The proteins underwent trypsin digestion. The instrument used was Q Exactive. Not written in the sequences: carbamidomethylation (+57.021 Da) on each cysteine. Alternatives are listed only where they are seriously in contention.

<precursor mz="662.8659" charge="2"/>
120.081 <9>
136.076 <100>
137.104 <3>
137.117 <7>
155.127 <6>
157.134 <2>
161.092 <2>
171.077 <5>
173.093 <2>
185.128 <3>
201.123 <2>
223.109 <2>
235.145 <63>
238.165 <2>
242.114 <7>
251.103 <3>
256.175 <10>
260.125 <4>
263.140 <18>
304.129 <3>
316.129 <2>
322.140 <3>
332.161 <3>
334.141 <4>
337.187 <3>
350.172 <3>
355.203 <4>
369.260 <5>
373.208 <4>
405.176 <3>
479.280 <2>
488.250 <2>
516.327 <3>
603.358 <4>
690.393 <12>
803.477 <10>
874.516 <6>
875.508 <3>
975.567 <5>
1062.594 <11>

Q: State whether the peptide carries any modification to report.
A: Yes. Present: a heavy SILAC label on K12.

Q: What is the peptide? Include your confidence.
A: {"VYSTALSSFLTK[Label:13C(6)15N(2)]": "99%"}

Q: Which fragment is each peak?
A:
155.127 y1
256.175 y2
369.260 y3
516.327 y4
603.358 y5
690.393 y6
803.477 y7
874.516 y8
975.567 y9
1062.594 y10
263.140 b2
350.172 b3
137.117 y1-H2O
238.165 y2-H2O
337.187 y6-NH3++
479.280 y9-H2O++
332.161 b3-H2O
235.145 a2
157.134 internal AL-CO
173.093 internal TA
185.128 internal AL
201.123 internal LS
223.109 internal YS-CO
242.114 internal STA-H2O
251.103 internal YS
260.125 internal STA
304.129 internal SSF-H2O
322.140 internal SSF
373.208 internal STAL
120.081 F immonium
136.076 Y immonium

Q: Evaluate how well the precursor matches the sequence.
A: Expected m/z 662.8656; deviation +0.5 ppm.